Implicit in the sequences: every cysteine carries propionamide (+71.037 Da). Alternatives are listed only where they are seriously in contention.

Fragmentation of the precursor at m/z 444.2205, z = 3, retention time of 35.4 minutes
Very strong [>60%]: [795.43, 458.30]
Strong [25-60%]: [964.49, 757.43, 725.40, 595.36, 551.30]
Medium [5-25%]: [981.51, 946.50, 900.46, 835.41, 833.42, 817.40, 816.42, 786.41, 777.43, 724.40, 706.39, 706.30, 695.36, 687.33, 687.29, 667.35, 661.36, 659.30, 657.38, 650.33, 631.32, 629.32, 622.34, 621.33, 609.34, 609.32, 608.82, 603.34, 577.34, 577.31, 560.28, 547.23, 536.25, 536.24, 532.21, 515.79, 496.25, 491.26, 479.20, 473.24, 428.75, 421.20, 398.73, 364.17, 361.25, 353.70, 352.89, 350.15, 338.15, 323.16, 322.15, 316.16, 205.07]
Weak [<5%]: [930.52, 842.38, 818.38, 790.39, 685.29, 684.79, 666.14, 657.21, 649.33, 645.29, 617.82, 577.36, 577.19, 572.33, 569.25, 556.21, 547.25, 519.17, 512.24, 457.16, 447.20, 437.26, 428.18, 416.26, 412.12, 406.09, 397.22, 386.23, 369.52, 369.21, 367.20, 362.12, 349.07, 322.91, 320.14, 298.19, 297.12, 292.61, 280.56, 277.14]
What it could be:
1) GEYWAEHPTIK | 0.99
Modifications: none | Calculated mass: 1329.6354 Da | Matched intensity: 39% | Bonds covered: 7 of 10 | Organism: Homo sapiens | Observed mass: 1329.640 Da
Peak annotations: y7 at 795.43; y4 at 458.30; y8-NH3 at 964.49; y5 at 595.36; y8 at 981.51; y6 at 724.40; internal AEH at 338.15; b9++ at 536.24; y8++ at 491.26; y6-H2O++ at 353.70; y3 at 361.25; y7-H2O at 777.43; y6-H2O at 706.39; internal EHP at 364.17; y5-H2O at 577.34; internal AEH-H2O at 320.14; b7-H2O++ at 428.18

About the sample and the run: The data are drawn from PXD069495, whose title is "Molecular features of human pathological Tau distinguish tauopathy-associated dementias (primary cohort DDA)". Sample: Homo sapiens. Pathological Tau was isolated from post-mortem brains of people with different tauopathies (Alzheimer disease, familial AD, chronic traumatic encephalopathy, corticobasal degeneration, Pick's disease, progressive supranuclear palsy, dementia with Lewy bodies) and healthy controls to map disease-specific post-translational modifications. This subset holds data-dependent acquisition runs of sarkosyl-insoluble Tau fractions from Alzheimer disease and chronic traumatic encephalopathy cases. Sample conditions: material: cerebral cortex; clinical group: chronic traumatic encephalopathy; extract: sarkosyl-insoluble fraction. The protein sample was treated with trypsin for digestion. MS used: timsTOF Pro.